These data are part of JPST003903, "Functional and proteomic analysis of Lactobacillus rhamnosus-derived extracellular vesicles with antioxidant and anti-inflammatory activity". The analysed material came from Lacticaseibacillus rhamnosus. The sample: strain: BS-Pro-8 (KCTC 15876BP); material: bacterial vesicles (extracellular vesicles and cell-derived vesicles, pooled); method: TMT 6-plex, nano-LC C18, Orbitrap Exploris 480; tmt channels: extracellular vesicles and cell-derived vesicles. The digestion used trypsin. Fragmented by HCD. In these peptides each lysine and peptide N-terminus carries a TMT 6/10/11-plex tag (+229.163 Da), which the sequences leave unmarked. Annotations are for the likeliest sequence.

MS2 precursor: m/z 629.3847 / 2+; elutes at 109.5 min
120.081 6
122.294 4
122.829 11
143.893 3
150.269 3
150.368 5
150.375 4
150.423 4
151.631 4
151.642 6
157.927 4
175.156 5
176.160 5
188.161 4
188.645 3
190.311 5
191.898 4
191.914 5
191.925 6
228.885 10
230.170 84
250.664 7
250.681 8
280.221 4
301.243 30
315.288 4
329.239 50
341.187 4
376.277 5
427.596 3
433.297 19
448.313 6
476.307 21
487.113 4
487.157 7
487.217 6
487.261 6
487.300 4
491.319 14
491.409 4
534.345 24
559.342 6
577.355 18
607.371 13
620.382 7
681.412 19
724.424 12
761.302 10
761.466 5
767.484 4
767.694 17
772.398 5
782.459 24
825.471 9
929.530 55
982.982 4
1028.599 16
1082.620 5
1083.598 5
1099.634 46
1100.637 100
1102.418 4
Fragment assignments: 376.277 -> y1+ +K, 433.297 -> y2+ +G, 534.345 -> y3+ +T, 681.412 -> y4+ +F, 782.459 -> y5+ +T, 929.530 -> y6+ +F, 329.239 -> b1+ +V, 476.307 -> b2+ +F, 577.355 -> b3+ +T, 724.424 -> b4+ +F, 825.471 -> b5+ +T, 559.342 -> b3-H2O+, 301.243 -> a1+, 448.313 -> a2+, 620.382 -> prec-H2O++, 120.081 -> imm(F), 230.170 -> cleaved tag
Matches:
* VFTFTGK: 99%
Chemical formula: C55[13C]8H98N10[15N]2O14 | Calculated monoisotopic mass: 1256.7535 Da | Matched intensity: 49% | Bond coverage: 6 of 6 | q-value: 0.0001 | Precursor neutral mass: 1256.755 Da | Stretches of unproven order: none